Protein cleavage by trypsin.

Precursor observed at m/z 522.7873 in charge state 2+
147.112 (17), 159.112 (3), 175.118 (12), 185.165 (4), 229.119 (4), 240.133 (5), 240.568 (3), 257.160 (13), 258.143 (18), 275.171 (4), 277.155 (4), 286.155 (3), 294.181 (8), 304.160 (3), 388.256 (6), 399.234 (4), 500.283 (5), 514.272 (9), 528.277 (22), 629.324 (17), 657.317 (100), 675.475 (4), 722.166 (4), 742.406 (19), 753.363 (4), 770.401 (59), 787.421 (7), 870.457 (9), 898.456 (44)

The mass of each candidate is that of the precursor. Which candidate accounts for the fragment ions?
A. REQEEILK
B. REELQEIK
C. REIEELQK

C = REIEELQK.

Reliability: almost certain
Annotation: y1 147.112, y2-H2O 257.160, y2-NH3 258.143, y2 275.171, y3 388.256, b3 399.234, a4 500.283, parent-NH3++ 514.272, b4 528.277, a5 629.324, b5 657.317, a6 742.406, b6 770.401, y7-H2O 870.457, b7 898.456